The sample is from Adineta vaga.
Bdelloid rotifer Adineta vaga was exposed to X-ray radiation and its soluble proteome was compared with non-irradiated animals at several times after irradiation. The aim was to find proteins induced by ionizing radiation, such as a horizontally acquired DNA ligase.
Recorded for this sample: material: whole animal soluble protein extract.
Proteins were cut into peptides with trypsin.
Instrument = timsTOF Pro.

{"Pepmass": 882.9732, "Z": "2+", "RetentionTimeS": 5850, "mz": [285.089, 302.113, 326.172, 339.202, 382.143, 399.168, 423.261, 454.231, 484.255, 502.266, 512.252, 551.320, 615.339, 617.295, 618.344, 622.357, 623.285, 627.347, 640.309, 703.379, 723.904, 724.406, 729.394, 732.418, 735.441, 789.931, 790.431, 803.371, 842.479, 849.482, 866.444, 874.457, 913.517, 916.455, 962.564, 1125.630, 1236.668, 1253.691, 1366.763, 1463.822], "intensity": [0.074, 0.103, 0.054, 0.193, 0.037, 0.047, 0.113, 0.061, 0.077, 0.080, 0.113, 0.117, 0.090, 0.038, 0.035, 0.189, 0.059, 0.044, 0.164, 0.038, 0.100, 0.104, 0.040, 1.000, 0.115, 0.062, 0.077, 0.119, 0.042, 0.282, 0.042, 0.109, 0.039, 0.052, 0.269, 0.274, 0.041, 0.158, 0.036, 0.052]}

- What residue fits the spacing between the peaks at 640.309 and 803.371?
  Taking the difference yields 163.062, in agreement with tyrosine (Y), residue mass 163.063.

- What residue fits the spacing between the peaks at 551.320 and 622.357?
  The gap amounts to 71.037; the matching residue is alanine (A) at residue mass 71.037.

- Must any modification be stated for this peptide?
  None.

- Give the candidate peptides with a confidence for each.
  WDPLQYLNLAQYLK
Estimated probability: 0.99
Other possibilities: none found

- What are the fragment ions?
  {"423.261": "y3", "551.320": "y4", "622.357": "y5", "735.441": "y6", "849.482": "y7", "962.564": "y8", "1125.630": "y9", "1253.691": "y10", "627.347": "y10^2", "1366.763": "y11", "1463.822": "y12", "732.418": "y12^2", "789.931": "y13^2", "302.113": "b2", "399.168": "b3", "512.252": "b4", "640.309": "b5", "803.371": "b6", "916.455": "b7", "1236.668": "y10-NH3", "723.904": "y12-NH3^2", "623.285": "b5-NH3", "484.255": "a4", "874.457": "precursor-NH3^2", "326.172": "DPL internal", "339.202": "PLQ internal", "454.231": "DPLQ internal", "502.266": "PLQY internal", "729.394": "PLQYLN internal", "724.406": "y12-NH3^2+i", "790.431": "y13^2+i"}

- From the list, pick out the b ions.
  b2, b3, b4, b5, b6 and b7.